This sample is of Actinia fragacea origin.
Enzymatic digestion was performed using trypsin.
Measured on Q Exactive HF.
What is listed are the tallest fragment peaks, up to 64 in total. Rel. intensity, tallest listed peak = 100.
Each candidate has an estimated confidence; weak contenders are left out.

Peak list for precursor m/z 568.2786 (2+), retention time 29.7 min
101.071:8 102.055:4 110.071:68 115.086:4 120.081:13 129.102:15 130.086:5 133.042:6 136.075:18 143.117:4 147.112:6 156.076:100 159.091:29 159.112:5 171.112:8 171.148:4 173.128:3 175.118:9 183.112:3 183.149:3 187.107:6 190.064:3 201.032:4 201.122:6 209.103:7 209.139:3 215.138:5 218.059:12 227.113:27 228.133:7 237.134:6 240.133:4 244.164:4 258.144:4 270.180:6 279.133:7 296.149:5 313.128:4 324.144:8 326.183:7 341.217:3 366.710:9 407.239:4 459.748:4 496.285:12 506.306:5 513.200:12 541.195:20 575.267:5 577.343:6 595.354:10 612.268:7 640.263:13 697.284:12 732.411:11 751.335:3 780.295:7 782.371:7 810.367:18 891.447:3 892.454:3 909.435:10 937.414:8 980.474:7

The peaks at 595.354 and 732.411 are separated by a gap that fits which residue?
The separation is 137.057, consistent with histidine (H) at residue mass 137.059.

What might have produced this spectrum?
GC[+57.0215]WHVGIVAH
How sure: very high, 99%

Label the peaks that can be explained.
immonium H 110.071
immonium C(cam) 133.042
internal GI-CO 143.117
y1 156.076
immonium W 159.091
internal GI 171.112
a2 190.064
y2-H2O 209.103
internal HV-CO 209.139
b2 218.059
y2 227.113
internal HV 237.134
internal VGI 270.180
internal WH-CO 296.149
internal WH 324.144
y3 326.183
internal GIVA 341.217
y7++ 366.710
internal HVGI 407.239
y8++ 459.748
y5 496.285
a4 513.200
b4 541.195
y6 595.354
a5 612.268
b5 640.263
b6 697.284
y7 732.411
a7 782.371
b7 810.367
b8 909.435
b9 980.474